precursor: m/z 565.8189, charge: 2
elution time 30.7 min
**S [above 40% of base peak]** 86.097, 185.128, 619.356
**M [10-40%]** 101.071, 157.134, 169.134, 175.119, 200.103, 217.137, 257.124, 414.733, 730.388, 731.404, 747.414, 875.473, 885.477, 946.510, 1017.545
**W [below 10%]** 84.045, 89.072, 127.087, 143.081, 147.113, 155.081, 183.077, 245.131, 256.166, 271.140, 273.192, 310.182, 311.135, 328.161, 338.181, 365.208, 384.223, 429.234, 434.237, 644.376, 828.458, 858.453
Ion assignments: [(175.119, "y1"), (338.181, "y2"), (619.356, "y5"), (310.182, "y5^2+"), (747.414, "y6"), (875.473, "y7"), (946.510, "y8"), (1017.545, "y9"), (185.128, "b2"), (256.166, "b3"), (384.223, "b4"), (434.237, "y3-NH3"), (730.388, "y6-NH3"), (858.453, "y7-NH3"), (157.134, "a2"), (143.081, "internal AA"), (200.103, "internal AQ"), (257.124, "internal QQ"), (271.140, "internal AAQ"), (328.161, "internal AQQ"), (84.045, "imm. Q-NH3"), (86.097, "imm. L/I"), (101.071, "imm. Q")]
Suggested sequence: LAAQQPALYR
Confidence in the match: very strong, 99%
Mods: none
Mass error: -1.0 ppm
Intensity explained: 70%
Bonds covered: 7 of 9
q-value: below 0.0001

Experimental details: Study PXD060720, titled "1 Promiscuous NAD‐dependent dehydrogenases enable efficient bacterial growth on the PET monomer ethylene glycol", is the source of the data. The sample originates from Paracoccus denitrificans SD1. The sample: material: cells. Digestion protease: trypsin. Which instrument and fragmentation? Orbitrap Exploris 480 and HCD.